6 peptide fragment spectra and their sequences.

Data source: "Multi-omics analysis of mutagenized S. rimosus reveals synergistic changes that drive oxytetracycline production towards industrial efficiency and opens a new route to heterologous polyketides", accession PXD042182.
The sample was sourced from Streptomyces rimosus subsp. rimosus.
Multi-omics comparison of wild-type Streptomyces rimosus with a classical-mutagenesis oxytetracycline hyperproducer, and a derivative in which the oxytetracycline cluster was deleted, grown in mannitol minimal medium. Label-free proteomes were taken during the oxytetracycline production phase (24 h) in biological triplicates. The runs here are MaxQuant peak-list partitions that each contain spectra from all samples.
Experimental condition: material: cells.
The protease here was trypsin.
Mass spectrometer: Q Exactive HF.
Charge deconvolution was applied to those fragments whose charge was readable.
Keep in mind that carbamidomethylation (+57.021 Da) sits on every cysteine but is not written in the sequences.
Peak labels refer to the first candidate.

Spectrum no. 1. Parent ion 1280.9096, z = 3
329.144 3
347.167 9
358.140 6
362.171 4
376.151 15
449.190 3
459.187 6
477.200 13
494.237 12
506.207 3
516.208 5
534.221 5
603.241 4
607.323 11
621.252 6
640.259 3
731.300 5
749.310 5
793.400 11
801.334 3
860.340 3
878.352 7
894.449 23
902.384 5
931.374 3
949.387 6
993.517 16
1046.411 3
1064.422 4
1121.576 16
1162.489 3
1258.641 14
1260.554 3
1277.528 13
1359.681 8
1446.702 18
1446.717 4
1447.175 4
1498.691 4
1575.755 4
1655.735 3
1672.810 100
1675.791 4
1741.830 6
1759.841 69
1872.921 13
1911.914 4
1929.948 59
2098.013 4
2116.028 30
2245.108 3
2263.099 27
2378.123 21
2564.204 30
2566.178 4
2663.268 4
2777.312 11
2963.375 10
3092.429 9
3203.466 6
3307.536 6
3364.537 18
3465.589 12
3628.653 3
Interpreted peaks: 347.167: y3 +GDR; 494.237: y4 +F; 607.323: y5 +L; 793.400: y6 +W; 894.449: y7 +T; 993.517: y8 +V; 1121.576: y9 +Q; 1258.641: y10 +H; 1359.681: y11 +T; 1446.717: y12 +S; 1575.755: y13 +E; 1672.810: y14 +P; 1759.841: y15 +S; 1872.921: y16 +L; 1929.948: y17 +G; 2116.028: y18 +W; 2263.099: y19 +F; 2378.123: y20 +D; 2564.204: y21 +W; 2663.268: y22 +V; 2777.312: y23 +N; 2963.375: y25 +AD; 3092.429: y26 +E; 3307.536: y28 +SQ; 3364.537: y29 +G; 3465.589: y30 +T; 3628.653: y31 +Y; 376.151: b3 +DPY; 477.200: b4 +T; 534.221: b5 +G; 621.252: b6 +S; 749.310: b7 +Q; 878.352: b8 +E; 949.387: b9 +A; 1064.422: b10 +D; 1277.528: b12 +NV; 1741.830: y15-18; 2098.013: y18-18; 3203.466: y27-17; 358.140: b3-18; 459.187: b4-18; 516.208: b5-18; 603.241: b6-18; 731.300: b7-18; 860.340: b8-18; 931.374: b9-18; 1046.411: b10-18; 329.144: int. QEA; 362.171: int. PYT; 506.207: int. DFWG
Peptide call: DPYTGSQEADNVWDFWGLSPESTHQVTWLFGDR
Conf.: 0.98
Next best: nothing close
Elemental formula: C174H238N44O56 | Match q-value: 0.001 | Neutral mass: 3839.707 Da | Residues the ladder does not order: D1-P2, G31-R33

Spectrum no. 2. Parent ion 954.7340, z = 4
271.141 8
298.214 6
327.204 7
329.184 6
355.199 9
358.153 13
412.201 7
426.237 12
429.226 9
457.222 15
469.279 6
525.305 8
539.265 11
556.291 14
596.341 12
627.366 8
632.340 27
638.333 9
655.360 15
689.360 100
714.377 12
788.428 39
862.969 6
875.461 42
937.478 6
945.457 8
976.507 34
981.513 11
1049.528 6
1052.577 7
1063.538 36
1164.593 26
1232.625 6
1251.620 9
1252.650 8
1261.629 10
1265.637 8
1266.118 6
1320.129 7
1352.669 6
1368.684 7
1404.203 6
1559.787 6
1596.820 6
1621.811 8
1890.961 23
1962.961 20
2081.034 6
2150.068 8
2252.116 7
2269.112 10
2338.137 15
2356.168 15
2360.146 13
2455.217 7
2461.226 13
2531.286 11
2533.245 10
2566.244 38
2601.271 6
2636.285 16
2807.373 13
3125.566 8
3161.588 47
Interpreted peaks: 632.340: y6; 689.360: y7 +G; 788.428: y8 +V; 875.461: y9 +S; 976.507: y10 +T; 1063.538: y11 +S; 1164.593: y12 +T; 1251.620: y13 +S; 1352.669: y14 +T; 1621.811: y17 +PAT; 2566.244: y26; 1368.684: y28(2+) +VA; 2807.373: y29 +A; 1404.203: y29(2+); 3161.588: y33; 298.214: b3 +VVV; 469.279: b5 +NG; 655.360: b6 +W; 1232.625: b25(2+); 429.226: y9-18(2+); 638.333: b6-17; 627.366: a6; 271.141: int. VNG; 327.204: int. GVAV; 329.184: int. TGVA; 355.199: int. PTGV; 358.153: int. NGW; 426.237: int. PTGVA; 457.222: int. VNGW; 525.305: int. PTGVAV
Peptide call: VVVNGWPTGVAVAPAQHHGGPYPATTSTSTSVGGTAVER
Conf.: 0.90
Next best: nothing close
Elemental formula: C167H259N49O54 | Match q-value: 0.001 | Neutral mass: 3814.907 Da | Residues the ladder does not order: N4-G5, P7-V10, V12-A13, P14-Y22, P23-T25, G34-R39

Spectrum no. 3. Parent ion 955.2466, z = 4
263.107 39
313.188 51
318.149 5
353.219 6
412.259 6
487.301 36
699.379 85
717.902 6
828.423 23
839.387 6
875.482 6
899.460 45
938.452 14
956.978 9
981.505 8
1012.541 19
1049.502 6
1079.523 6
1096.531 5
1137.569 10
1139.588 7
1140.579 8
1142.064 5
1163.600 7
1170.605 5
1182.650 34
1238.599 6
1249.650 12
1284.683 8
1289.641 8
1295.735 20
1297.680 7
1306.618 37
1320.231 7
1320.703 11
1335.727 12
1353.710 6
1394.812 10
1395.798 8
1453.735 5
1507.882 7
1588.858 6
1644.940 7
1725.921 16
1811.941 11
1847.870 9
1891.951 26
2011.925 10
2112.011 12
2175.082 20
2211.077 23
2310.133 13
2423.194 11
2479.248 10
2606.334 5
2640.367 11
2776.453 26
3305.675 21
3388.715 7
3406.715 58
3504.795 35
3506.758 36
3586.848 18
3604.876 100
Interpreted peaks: 487.301: y5; 699.379: y7 +PD; 828.423: y8 +E; 899.460: y9 +A; 1012.541: y10 +L; 1182.650: y12 +GL; 1295.735: y13 +L; 1394.812: y14 +V; 1507.882: y15 +L; 1644.940: y16 +H; 1284.683: y25(2+); 2776.453: y27 +HA; 3305.675: y32; 3406.715: y33 +T; 3604.876: y35 +VV; 313.188: b3 +NVV; 412.259: b4 +V; 3388.715: b33; 3586.848: y35-18; 1395.798: y14 iso1
Peptide call: NVVVTSQNEAHAASNDQIGTHHLVLGLLAEPDGLAAR
Conf.: 0.99
Next best: nothing close
Elemental formula: C163H265N51O55 | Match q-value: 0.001 | Neutral mass: 3816.957 Da | Residues the ladder does not order: N1-V2, S6-A10, H11-A12, A13-H21, G26-L27, P31-D32, L34-R37

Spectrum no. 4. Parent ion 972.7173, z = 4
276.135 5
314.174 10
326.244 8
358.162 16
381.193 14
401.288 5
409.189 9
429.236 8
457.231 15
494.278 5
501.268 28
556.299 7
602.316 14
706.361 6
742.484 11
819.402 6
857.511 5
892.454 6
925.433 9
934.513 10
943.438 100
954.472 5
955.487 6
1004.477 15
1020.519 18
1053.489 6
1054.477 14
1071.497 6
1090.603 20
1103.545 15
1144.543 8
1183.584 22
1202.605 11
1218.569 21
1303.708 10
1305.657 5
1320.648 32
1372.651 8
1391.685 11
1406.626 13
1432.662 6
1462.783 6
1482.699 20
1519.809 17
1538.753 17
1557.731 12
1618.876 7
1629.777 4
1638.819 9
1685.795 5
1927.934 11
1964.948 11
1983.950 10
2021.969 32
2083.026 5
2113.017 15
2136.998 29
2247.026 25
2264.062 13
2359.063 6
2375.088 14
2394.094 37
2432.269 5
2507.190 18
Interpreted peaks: 501.268: y4; 602.316: y5 +T; 943.438: y8 +PED; 1071.497: y9 +Q; 1218.569: y10 +F; 1406.626: y12 +GM; 1144.543: y30(3+); 358.162: b3 +LED; 457.231: b4 +V; 556.299: b5 +V; 1927.934: b17; 2113.017: b19 +NA; 925.433: y8-18; 1053.489: y9-18; 1054.477: y9-17; 1685.795: b30-17(2+); 429.236: a4; 314.174: int. DVV
Peptide call: LEDVVGQLDPQHPEELQNALQQGMFQPEDTPEQK
Conf.: 0.90
Next best: nothing close
Elemental formula: C167H259N45O60S | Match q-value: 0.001 | Neutral mass: 3886.840 Da | Residues the ladder does not order: L1-D3, G6-Q17, N18-A19, L20-Q22, G23-M24, P27-D29, P31-K34

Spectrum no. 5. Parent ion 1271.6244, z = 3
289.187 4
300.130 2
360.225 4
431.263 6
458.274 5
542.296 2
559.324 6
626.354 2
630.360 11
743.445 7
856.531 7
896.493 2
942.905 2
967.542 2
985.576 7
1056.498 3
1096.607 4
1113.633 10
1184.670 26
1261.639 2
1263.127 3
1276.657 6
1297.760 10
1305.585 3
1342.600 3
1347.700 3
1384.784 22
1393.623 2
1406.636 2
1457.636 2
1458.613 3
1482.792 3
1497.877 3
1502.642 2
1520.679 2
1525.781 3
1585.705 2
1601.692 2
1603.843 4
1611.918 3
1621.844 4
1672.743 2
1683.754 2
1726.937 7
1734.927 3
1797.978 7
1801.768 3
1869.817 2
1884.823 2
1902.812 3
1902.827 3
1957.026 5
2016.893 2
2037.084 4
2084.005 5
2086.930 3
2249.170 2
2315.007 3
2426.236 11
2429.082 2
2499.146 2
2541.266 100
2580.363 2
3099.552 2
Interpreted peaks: 289.187: y3 +AAK; 360.225: y4 +A; 431.263: y5 +A; 559.324: y6 +Q; 630.360: y7 +A; 743.445: y8 +L; 856.531: y9 +L; 985.576: y10 +E; 1113.633: y11 +Q; 1184.670: y12 +A; 1297.760: y13 +I; 1384.784: y14 +S; 1497.877: y15 +L; 1611.918: y16 +N; 1726.937: y17 +D; 1797.978: y18 +A; 300.130: b3 +GQN; 1342.600: b11; 1457.636: b12 +D; 1601.692: b14 +GS; 1672.743: b15 +A; 1801.768: b16 +E; 1902.812: b17 +T; 2086.930: b19 +LA; 2429.082: b22 +DNL; 542.296: y6-17; 1096.607: y11-17; 1393.623: b12-64; 1884.823: b17-18; 942.905: b17-18(2+)
Peptide call: GQNPLFQSHM[Oxidation]WDGSAETLADNLSIAQELLAQAAAAK
Conf.: 0.98
Next best: nothing close
Elemental formula: C165H258N46O56S | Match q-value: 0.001 | Neutral mass: 3811.851 Da | Residues the ladder does not order: G1-N3, P4-W11, G13-S14, A34-K36

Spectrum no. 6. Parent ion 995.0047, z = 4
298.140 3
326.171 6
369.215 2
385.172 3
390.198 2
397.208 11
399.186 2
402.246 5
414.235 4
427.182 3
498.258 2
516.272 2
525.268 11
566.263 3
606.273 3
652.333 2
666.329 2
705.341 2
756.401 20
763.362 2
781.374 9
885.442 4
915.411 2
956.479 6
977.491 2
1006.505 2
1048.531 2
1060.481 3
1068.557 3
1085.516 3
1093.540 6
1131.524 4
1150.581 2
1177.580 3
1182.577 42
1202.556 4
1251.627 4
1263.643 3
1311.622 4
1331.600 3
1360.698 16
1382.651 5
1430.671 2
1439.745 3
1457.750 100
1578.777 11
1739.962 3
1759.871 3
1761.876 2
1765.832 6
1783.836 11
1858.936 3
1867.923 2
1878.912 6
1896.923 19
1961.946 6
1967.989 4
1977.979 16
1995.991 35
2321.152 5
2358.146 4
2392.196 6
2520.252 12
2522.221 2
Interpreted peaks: 390.198: y4; 606.273: y6 +TD; 705.341: y7 +V; 1006.505: y10 +STL; 1093.540: y11 +S; 1263.643: y13 +GL; 1360.698: y14 +P; 1457.750: y15 +P; 1150.581: b11; 1783.836: b17; 1896.923: b18 +I; 1995.991: b19 +V; 2321.152: b22 +PLD; 2392.196: b23 +A; 2520.252: b24 +Q; 1858.936: b36(2+); 1439.745: y15-18; 1867.923: y19-17; 1765.832: b17-18; 1878.912: b18-18; 1977.979: b19-18; 1251.627: b24-18(2+); 1967.989: a19; 326.171: int. PLD; 397.208: int. PLDA; 525.268: int. PLDAQ
Peptide call: HPDTLVVTTADHGHSSQIVPLDAQPPGLSSTLVTDEGGK
Conf.: 0.90
Next best: nothing close
Elemental formula: C171H274N48O61 | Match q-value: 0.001 | Neutral mass: 3975.990 Da | Residues the ladder does not order: H1-D11, H12-Q17, P20-D22, G27-L28, S30-L32, T34-D35, G37-K39